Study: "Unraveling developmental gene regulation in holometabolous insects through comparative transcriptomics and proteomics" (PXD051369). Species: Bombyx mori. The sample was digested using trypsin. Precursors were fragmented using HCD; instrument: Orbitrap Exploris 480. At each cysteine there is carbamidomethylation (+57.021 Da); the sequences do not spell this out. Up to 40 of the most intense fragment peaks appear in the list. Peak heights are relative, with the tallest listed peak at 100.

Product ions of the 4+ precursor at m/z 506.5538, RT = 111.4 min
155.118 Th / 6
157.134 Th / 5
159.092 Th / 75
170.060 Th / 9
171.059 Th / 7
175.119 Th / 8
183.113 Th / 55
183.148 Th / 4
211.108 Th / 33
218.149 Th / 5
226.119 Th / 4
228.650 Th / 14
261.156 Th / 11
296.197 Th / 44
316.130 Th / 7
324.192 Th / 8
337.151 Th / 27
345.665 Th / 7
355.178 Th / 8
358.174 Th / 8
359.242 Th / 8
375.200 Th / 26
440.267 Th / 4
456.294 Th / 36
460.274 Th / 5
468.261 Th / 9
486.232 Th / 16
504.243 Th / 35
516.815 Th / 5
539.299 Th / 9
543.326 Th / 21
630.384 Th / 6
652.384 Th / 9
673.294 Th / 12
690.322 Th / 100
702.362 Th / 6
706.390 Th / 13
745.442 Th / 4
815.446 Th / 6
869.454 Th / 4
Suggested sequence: AIKEQIHVLVYVAELVAK
Chance of being right: 60%
Runners-up: none close
Ions assigned:
mz,ion
157.134,a2
218.149,y2
296.197,b3-NH3
460.274,b8²⁺
516.815,b9²⁺
630.384,y6